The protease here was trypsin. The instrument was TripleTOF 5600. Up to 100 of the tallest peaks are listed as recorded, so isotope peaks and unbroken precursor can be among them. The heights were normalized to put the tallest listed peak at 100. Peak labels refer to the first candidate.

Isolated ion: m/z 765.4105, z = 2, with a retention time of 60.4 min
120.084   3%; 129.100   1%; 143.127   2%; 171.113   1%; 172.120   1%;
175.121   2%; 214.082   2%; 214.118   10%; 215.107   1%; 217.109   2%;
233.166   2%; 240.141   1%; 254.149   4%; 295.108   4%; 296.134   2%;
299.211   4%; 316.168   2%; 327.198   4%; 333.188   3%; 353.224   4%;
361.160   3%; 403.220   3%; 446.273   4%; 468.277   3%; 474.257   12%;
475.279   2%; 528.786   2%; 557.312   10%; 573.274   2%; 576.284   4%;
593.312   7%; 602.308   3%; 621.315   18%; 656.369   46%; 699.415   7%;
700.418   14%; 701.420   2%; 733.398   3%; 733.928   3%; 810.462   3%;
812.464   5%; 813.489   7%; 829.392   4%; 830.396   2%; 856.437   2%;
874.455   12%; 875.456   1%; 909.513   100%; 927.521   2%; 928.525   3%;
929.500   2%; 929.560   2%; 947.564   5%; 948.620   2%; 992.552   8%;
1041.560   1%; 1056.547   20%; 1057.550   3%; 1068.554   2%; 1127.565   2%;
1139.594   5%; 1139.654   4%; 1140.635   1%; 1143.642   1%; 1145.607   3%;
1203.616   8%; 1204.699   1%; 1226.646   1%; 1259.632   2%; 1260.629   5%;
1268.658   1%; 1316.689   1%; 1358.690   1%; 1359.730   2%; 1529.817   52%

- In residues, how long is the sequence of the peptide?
  15 residues in total.

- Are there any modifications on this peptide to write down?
  Modified: yes (oxidation on M6).

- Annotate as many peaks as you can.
  175.121 y_1, 214.118 b_3, 254.149 int PGV, 295.108 int FM(ox), 327.198 b_4, 528.786 y_10²⁺, 593.312 y_11-H2O²⁺, 602.308 y_11²⁺, 621.315 b_6, 656.369 y_6, 812.464 y_8, 856.437 b_9-H2O, 874.455 b_9, 875.456 b_9+i, 909.513 y_9, 992.552 y_10-CH4SO, 1056.547 y_10, 1057.550 y_10+i, 1203.616 y_11, 1226.646 b_13, 1316.689 y_12, 1529.817 p

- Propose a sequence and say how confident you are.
  GGVLFM(ox)PGVPGVVER
Estimated probability: 0.99

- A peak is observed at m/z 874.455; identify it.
  The peak at m/z 874.455 is the ion b_9, which here means the first 9 residues (GGVLFMPGV), charge 1+.

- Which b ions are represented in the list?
  b3, b4, b6, b9 and b13.

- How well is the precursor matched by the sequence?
  We calculate m/z 765.4109, so the error is -0.5 ppm.

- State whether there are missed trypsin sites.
  None were missed.